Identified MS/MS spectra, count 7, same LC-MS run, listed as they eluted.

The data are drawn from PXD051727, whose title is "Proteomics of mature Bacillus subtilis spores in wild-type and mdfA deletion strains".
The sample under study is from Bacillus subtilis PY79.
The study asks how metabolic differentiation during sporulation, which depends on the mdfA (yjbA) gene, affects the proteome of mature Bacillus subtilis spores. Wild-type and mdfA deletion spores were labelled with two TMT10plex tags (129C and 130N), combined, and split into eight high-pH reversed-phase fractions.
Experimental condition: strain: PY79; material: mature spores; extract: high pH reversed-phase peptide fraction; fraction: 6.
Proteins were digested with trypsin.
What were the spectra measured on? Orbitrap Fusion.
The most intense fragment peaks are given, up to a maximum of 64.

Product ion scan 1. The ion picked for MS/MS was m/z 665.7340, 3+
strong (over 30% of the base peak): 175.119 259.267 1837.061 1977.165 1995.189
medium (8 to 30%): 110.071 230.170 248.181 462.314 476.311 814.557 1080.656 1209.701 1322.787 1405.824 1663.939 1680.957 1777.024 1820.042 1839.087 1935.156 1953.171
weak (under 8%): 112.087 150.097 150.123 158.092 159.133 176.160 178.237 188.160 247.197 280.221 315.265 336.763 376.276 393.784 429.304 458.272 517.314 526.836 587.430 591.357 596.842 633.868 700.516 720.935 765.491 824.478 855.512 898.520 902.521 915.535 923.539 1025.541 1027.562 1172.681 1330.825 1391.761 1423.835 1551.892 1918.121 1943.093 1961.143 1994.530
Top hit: (tmt)-K(tmt)LNHEELTQLRR
Probability correct: 99%
Modified residues: a TMT 6/10/11-plex tag on the N-terminus and a TMT 6/10/11-plex tag on K1
Formula: C81[13C]8H153N25[15N]2O24
Monoisotopic mass: 1994.1791 Da
Measured neutral mass: 1994.180 Da
Labelled peaks: 1995.19 [precursor], 175.12 [y1], 1209.70 [b6], 1080.66 [b5], 230.17 [intact tag], 814.56 [b3], 476.31 [b4^2], 1322.79 [b7], 1405.82 [b8-H2O], 110.07 [H immonium], 1551.89 [b9], 1423.84 [b8], 902.52 [b11-NH3^2], 898.52 [y7-NH3], 1027.56 [y8-NH3], 587.43 [b1], 596.84 [b6-NH3^2], 915.54 [y7], 458.27 [y7^2], 112.09 [R-NH3 immonium], 824.48 [b10-NH3^2], 700.52 [b2], 158.09 [y1-NH3]

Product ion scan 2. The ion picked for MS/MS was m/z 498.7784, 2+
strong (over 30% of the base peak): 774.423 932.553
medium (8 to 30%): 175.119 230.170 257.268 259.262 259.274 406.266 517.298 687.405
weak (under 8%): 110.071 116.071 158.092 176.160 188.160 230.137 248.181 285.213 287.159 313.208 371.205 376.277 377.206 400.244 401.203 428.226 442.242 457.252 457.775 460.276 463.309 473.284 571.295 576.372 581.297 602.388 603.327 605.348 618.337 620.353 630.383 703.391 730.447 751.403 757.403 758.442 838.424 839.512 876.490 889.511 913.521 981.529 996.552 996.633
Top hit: (tmt)-M(ox)FGIGAR
Probability correct: 90%
Modified residues: a TMT 6/10/11-plex tag on the N-terminus and oxidation on M1
Formula: C41[13C]4H74N11[15N]O11S
Monoisotopic mass: 995.5425 Da
Measured neutral mass: 995.542 Da
Labelled peaks: 687.41 [b5-CH4SO], 517.30 [b3-CH4SO], 230.17 [intact tag], 175.12 [y1], 620.35 [y6], 630.38 [b4-CH4SO], 158.09 [y1-NH3], 758.44 [b6-CH4SO], 473.28 [y5], 603.33 [y6-NH3], 996.55 [precursor], 581.30 [b3], 460.28 [b2-CH4SO], 751.40 [b5], 377.21 [b1]

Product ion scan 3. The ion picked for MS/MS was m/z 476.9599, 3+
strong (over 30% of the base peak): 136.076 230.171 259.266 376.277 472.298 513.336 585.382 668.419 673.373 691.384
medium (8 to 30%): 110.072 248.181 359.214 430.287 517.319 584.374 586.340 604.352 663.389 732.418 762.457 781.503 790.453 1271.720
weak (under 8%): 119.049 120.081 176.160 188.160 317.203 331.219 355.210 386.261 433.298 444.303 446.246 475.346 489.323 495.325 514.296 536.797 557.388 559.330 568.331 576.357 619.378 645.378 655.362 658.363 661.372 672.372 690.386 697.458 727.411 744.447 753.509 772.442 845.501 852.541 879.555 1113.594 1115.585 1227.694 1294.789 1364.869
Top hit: (tmt)-ELLM(ox)LAHK(tmt)
Probability correct: 99%
Modified residues: a TMT 6/10/11-plex tag on the N-terminus, oxidation on M4 and a TMT 6/10/11-plex tag on K8
Formula: C59[13C]8H115N13[15N]2O16S
Monoisotopic mass: 1427.8576 Da
Measured neutral mass: 1427.858 Da
Labelled peaks: 513.34 [y2], 376.28 [y1], 585.38 [b3], 230.17 [intact tag], 668.42 [b4-CH4SO], 472.30 [b2], 110.07 [H immonium], 584.37 [y3], 732.42 [b4], 359.21 [b1], 781.50 [b5-CH4SO], 852.54 [b6-CH4SO], 697.46 [y4], 557.39 [a3], 444.30 [a2], 845.50 [b5], 495.33 [y2-H2O], 331.22 [a1]

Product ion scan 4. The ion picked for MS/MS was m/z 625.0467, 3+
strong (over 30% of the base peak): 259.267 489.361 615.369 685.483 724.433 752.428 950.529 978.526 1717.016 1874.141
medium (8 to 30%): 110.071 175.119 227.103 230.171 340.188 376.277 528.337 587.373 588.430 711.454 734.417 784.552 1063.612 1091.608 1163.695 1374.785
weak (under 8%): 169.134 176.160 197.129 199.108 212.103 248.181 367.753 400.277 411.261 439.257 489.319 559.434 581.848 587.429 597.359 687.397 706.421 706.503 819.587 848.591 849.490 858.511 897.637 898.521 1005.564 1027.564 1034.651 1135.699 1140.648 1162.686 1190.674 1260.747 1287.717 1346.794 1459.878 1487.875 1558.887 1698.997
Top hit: (tmt)-K(tmt)FLEGEPNIVIR
Probability correct: 90%
Modified residues: a TMT 6/10/11-plex tag on the N-terminus and a TMT 6/10/11-plex tag on K1
Formula: C81[13C]8H147N19[15N]2O22
Monoisotopic mass: 1872.1239 Da
Measured neutral mass: 1872.118 Da
Labelled peaks: 230.17 [intact tag], 711.45 [y6], 175.12 [y1], 581.85 [b6^2], 1162.69 [b6], 587.43 [b1], 706.50 [a2], 687.40 [b8^2], 819.59 [a3], 559.43 [a1], 367.75 [b2^2]
Probably co-isolated: (tmt)-LGQSHPELVPVLK(tmt) (3+), giving 376.28 [y1], 400.28 [b2], 489.36 [y2], 528.34 [b3], 588.43 [y3], 615.37 [b4], 685.48 [y4], 752.43 [b5], 784.55 [y5], 897.64 [y6], 978.53 [b7], 1091.61 [b8], 1190.67 [b9]

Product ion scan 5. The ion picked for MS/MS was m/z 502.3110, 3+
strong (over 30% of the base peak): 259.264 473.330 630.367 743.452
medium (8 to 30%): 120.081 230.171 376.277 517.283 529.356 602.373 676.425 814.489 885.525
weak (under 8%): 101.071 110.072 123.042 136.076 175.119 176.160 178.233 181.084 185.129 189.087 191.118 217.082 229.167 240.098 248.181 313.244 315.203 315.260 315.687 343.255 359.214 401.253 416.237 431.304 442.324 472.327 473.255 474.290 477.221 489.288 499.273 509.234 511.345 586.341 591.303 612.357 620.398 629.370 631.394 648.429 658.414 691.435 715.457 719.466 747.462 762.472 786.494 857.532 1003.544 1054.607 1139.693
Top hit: (tmt)-EGTILAAFPK(tmt)
Probability correct: 99%
Modified residues: a TMT 6/10/11-plex tag on the N-terminus and a TMT 6/10/11-plex tag on K10
Formula: C65[13C]8H119N13[15N]2O18
Monoisotopic mass: 1503.9067 Da
Measured neutral mass: 1503.911 Da
Labelled peaks: 473.33 [y2], 630.37 [b4], 743.45 [b5], 120.08 [F immonium], 814.49 [b6], 376.28 [y1], 517.28 [b3], 230.17 [intact tag], 885.53 [b7], 602.37 [a4], 620.40 [y3], 612.36 [b4-H2O], 499.27 [b3-H2O], 691.44 [y4], 715.46 [a5], 489.29 [a3], 762.47 [y5], 857.53 [a7], 359.21 [b1], 786.49 [a6], 185.13 [int LA], 416.24 [b2]

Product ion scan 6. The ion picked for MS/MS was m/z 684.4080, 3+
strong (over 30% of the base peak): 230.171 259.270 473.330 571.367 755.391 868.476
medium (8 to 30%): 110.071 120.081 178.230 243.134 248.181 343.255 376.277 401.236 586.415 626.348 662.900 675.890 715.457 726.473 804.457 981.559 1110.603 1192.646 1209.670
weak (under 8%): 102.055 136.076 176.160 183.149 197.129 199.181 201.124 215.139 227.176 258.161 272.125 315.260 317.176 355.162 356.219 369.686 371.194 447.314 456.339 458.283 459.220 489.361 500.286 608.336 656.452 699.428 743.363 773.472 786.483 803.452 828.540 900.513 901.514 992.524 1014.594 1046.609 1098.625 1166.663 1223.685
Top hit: (tmt)-GNPQELIELLELPK(tmt)
Probability correct: 99%
Modified residues: a TMT 6/10/11-plex tag on the N-terminus and a TMT 6/10/11-plex tag on K14
Formula: C88[13C]8H161N19[15N]2O27
Monoisotopic mass: 2050.2080 Da
Measured neutral mass: 2050.202 Da
Labelled peaks: 755.39 [b5], 473.33 [y2], 868.48 [b6], 230.17 [intact tag], 376.28 [y1], 1110.60 [b8], 981.56 [b7], 626.35 [b4], 715.46 [y4], 401.24 [b2], 586.42 [y3], 243.13 [int EL], 371.19 [int QEL], 828.54 [y5], 1223.69 [b9], 608.34 [b4-H2O], 356.22 [int ELI], 215.14 [int EL-CO], 199.18 [int LI-CO], 102.06 [E immonium], 227.18 [int LI], 355.16 [int PQE]

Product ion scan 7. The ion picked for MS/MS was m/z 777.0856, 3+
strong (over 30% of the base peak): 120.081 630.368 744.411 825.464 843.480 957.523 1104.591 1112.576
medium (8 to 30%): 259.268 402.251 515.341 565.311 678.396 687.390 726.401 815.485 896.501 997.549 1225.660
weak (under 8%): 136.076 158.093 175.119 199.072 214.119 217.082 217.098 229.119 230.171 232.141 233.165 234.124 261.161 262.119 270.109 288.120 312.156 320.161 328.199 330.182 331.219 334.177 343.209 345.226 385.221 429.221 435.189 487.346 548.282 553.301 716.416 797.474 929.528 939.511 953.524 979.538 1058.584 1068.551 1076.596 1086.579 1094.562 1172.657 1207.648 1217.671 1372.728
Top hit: (tmt)-TALDGGVNFIDTAFIYGLGR
Probability correct: 99%
Modified residues: a TMT 6/10/11-plex tag on the N-terminus
Formula: C104[13C]4H166N25[15N]O31
Monoisotopic mass: 2328.2317 Da
Measured neutral mass: 2328.235 Da
Labelled peaks: 744.41 [b6], 957.52 [b8], 843.48 [b7], 1112.58 [y10], 1104.59 [b9], 825.46 [y7], 630.37 [b4], 120.08 [F immonium], 997.55 [y9], 687.39 [b5], 565.31 [y5], 815.49 [a7], 896.50 [y8], 678.40 [y6], 1225.66 [y11], 515.34 [b3], 726.40 [b6-H2O], 234.12 [int NF-CO], 1076.60 [a9], 1094.56 [y10-H2O], 233.17 [int FI-CO], 716.42 [a6], 929.53 [a8], 175.12 [y1], 548.28 [y5-NH3], 232.14 [y2], 270.11 [int DTA-H2O], 331.22 [b1], 939.51 [b8-H2O], 435.19 [int DTAF], 262.12 [int NF], 1372.73 [y12], 1086.58 [b9-H2O], 230.17 [intact tag], 334.18 [int IYG], 214.12 [int VN], 288.12 [int DTA], 261.16 [int FI], 385.22 [y4-NH3], 158.09 [y1-NH3], 1207.65 [y11-H2O], 345.23 [y3], 320.16 [int TAF], 1217.67 [b10], 199.07 [int DT-H2O], 328.20 [y3-NH3], 136.08 [Y immonium], 217.08 [int DT], 487.35 [a3], 979.54 [y9-H2O], 229.12 [int LD]